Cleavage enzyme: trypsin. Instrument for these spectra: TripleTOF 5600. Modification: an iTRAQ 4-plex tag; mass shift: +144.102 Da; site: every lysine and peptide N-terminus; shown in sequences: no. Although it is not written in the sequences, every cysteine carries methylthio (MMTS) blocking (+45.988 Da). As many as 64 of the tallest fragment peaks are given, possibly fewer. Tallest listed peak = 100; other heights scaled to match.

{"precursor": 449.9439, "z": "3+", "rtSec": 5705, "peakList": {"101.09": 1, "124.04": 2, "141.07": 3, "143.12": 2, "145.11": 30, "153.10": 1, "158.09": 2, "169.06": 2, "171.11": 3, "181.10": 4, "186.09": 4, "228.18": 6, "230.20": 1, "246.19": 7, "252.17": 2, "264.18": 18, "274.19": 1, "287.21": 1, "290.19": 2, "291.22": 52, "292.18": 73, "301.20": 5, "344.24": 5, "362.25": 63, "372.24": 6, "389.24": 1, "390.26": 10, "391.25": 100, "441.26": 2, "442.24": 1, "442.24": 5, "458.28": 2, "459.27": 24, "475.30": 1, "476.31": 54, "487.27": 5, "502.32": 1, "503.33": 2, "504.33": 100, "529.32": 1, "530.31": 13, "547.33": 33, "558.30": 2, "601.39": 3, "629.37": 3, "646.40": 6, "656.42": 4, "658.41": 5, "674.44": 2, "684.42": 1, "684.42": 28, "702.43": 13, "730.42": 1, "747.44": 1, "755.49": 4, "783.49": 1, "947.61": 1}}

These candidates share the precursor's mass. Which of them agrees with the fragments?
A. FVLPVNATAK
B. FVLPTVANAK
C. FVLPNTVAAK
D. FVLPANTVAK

Option B.

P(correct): 99%
Marked peaks: 291.22 -> y1, 362.25 -> y2, 547.33 -> y4, 646.40 -> y5, 747.44 -> y6, 292.18 -> b1, 391.25 -> b2, 504.33 -> b3, 601.39 -> b4, 702.43 -> b5, 274.19 -> y1-NH3, 344.24 -> y2-H2O, 458.28 -> y3-H2O, 459.27 -> y3-NH3, 530.31 -> y4-NH3, 629.37 -> y5-NH3, 730.42 -> y6-NH3, 684.42 -> b5-H2O, 783.49 -> b6-H2O, 264.18 -> a1, 674.44 -> a5, 158.09 -> AN-CO internal, 171.11 -> VA internal, 186.09 -> AN internal, 145.11 -> whole tag